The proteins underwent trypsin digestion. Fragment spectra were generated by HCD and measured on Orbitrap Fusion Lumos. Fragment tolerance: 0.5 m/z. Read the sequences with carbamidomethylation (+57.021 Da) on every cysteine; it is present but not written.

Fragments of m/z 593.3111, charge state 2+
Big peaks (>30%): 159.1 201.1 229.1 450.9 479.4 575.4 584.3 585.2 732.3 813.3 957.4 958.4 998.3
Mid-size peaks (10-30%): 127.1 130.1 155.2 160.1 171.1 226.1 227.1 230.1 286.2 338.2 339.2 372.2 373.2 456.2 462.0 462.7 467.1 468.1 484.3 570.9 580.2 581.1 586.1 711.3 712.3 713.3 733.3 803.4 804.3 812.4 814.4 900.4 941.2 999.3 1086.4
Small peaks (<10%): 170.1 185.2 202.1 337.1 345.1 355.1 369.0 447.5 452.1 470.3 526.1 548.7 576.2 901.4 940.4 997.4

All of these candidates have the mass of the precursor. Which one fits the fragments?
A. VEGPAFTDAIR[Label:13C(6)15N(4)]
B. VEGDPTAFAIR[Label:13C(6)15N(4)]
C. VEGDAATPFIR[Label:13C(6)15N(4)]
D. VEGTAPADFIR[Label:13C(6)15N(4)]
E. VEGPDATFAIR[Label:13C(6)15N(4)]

VEGPAFTDAIR[Label:13C(6)15N(4)], choice A. Matched b and y ions per candidate: 13 for A, 10 for B, 8 for C, 8 for D and 11 for E.

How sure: 0.99
Peak labels: a2 201.1; b2 229.1; b3 286.2; a4 355.1; y8++ 450.9; y4-NH3 467.1; y9++ 479.4; y4 484.3; parent-H2O++ 584.3; y5 585.2; y5 isotope 586.1; y6 732.3; y6 isotope 733.3; y7 803.4; y8 900.4; y8 isotope 901.4; y9-NH3 940.4; y9 957.4; y9 isotope 958.4; y10 1086.4